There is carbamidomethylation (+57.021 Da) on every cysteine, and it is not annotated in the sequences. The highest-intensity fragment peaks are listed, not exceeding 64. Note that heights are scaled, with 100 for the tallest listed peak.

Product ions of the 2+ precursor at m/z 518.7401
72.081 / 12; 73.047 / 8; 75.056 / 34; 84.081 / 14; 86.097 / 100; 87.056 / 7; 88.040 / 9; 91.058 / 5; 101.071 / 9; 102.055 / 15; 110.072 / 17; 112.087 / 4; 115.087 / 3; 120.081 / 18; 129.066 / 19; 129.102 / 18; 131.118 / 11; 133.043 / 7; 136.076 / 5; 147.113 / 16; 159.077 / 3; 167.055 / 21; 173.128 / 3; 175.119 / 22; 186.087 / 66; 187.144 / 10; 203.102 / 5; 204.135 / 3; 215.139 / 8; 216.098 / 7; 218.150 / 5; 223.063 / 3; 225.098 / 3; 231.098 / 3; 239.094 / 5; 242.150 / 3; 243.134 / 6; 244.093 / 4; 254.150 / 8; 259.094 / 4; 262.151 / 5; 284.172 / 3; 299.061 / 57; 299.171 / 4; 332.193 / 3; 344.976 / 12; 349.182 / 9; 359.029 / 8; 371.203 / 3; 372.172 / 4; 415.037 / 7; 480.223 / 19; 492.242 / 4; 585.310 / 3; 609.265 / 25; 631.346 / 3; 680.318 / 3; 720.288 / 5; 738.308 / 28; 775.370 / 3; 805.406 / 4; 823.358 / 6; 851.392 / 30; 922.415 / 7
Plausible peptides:
  GQLEEMSSR - 99%
Formula: C40H69N13O17S
Monoisotopic mass: 1035.4655 Da
Matched intensity: 46%
Bonds covered: 7 of 8
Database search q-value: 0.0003
Precursor neutral mass: 1035.466 Da
Labelled peaks: 86.097 Imm-L/I, 101.071 Imm-Q, 102.055 Imm-E, 112.087 Imm-R-NH3, 175.119 y1, 186.087 b2, 215.139 int(LE-CO), 231.098 int(EE-CO), 242.150 int(QL), 243.134 int(LE), 259.094 int(EE), 262.151 y2, 299.171 b3, 349.182 y3, 480.223 y4, 609.265 y5, 738.308 y6, 851.392 y7

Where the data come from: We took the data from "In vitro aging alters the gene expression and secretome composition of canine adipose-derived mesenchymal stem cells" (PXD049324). Species sampled: Canis lupus familiaris. Enzyme used for proteolysis: trypsin. MS/MS acquired on Q Exactive Plus.